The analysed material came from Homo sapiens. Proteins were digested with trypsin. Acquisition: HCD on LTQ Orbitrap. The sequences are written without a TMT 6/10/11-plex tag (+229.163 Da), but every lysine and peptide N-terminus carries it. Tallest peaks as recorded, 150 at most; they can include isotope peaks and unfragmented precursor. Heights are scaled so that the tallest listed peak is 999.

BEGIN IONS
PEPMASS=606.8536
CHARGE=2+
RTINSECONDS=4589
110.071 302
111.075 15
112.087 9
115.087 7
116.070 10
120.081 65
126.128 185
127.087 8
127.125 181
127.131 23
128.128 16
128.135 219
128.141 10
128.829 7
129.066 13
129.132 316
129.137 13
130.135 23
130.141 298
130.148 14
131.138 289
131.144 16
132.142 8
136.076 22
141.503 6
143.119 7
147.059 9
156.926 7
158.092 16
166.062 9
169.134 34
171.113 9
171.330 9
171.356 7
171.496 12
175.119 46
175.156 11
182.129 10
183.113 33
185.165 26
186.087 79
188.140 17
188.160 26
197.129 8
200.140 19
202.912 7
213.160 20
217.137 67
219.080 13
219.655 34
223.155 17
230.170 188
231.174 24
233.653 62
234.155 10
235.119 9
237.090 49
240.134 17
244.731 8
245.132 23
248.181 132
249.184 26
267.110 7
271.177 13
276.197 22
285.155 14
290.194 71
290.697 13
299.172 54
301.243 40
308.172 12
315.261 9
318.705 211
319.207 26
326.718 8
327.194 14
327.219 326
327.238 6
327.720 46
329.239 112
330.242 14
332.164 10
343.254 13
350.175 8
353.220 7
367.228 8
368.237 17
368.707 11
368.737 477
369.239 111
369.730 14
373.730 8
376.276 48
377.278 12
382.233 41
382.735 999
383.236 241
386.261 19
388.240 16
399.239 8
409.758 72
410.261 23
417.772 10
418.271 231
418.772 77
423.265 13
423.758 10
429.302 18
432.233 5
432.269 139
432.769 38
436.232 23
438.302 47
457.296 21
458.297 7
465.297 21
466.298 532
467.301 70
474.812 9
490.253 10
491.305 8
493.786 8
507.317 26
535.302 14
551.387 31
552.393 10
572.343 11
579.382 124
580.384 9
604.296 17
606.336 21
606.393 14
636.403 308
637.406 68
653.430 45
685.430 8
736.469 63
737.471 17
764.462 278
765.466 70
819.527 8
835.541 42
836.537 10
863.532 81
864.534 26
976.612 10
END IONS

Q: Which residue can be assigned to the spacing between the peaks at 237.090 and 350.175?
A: The difference is 113.085, which corresponds to leucine or isoleucine (L/I), residue mass 113.084.

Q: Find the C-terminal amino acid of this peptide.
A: S (serine).

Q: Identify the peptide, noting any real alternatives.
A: VHIGQVIMS
Estimated probability: 99%

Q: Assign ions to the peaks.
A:
mz,ion
382.735,b5(2+)
466.298,b2
129.132,reporter ion
636.403,b4
110.071,imm H
130.141,reporter ion
131.138,reporter ion
764.462,b5
383.236,b5(2+)+i
128.135,reporter ion
318.705,b4(2+)
230.170,cleaved tag
126.128,reporter ion
127.125,reporter ion
432.269,b6(2+)
579.382,b3
329.239,b1
863.532,b6
186.087,internal GQ
467.301,b2+i
765.466,b5+i
637.406,b4+i
217.137,internal IM-CO
736.469,a5
299.172,internal IGQ
237.090,y2
438.302,a2
835.541,a6
301.243,a1
432.769,b6(2+)+i
551.387,a3
319.207,b4(2+)+i
864.534,b6+i
185.165,internal VI-CO
231.174,cleaved tag+i
130.135,reporter ion
127.131,reporter ion
436.232,internal HIGQ
245.132,internal IM
213.160,internal VI
737.471,a5+i
131.144,reporter ion
128.128,reporter ion
158.092,internal GQ-CO
111.075,imm H+i
330.242,b1+i
130.148,reporter ion
285.155,internal GQV
219.080,y2-H2O
129.137,reporter ion
423.265,b6-H2O(2+)
308.172,internal HIG
836.537,a6+i
332.164,y3-H2O
128.141,reporter ion
976.612,b7
423.758,b6-NH3(2+)
552.393,a3+i
171.113,internal IG
580.384,b3+i
373.730,b5-H2O(2+)
132.142,reporter ion+i
350.175,y3
143.119,internal IG-CO

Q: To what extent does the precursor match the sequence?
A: By calculation the m/z is 606.8522, which means an error of +2.2 ppm.